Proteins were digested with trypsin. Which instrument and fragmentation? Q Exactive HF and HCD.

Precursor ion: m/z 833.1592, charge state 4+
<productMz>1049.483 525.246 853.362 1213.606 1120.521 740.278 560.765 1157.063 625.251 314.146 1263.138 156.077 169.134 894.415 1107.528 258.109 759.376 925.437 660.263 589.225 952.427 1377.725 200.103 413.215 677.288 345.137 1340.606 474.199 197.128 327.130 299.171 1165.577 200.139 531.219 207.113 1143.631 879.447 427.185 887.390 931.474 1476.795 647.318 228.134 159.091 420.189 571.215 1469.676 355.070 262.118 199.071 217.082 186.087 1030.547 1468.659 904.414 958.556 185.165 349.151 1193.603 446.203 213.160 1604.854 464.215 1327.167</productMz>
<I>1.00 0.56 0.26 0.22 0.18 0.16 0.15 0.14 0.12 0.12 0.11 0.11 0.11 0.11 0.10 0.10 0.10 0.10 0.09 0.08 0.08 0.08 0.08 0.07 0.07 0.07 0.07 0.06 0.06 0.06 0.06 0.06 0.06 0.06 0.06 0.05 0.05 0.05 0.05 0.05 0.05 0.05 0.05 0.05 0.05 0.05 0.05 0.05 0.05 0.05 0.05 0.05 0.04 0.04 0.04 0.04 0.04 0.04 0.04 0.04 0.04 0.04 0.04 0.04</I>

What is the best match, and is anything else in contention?
GAESFNAQVIVLNHPGQVGAGYAPVLDC(+57.02)HTAH
Estimated probability: 0.99
Other possibilities: nothing close

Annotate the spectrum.
156.077 → y1
169.134 → internal PV-CO
185.165 → internal VI-CO
186.087 → internal NA
197.128 → internal PV
199.071 → internal ES-H2O
200.103 → internal AQ
200.139 → internal QV-CO
213.160 → internal VI
217.082 → internal ES
228.134 → internal QV
258.109 → b3
262.118 → internal FN
299.171 → internal AQV
314.146 → internal NAQ
327.130 → b4-H2O
345.137 → b4
349.151 → internal SFN
413.215 → internal NAQV
420.189 → internal SFNA
427.185 → y7^2
474.199 → b5-H2O
525.246 → y9^2
560.765 → y10^2
589.225 → b6-NH3
625.251 → y5
660.263 → b7-NH3
677.288 → b7
740.278 → y6
853.362 → y7
887.390 → b9-NH3
904.414 → b9
925.437 → y18^2
931.474 → b18^2
952.427 → y8
1049.483 → y9
1107.528 → y21^2
1120.521 → y10
1157.063 → y22^2
1213.606 → y23^2
1263.138 → y24^2
1327.167 → y25^2
1340.606 → y12
1468.659 → y14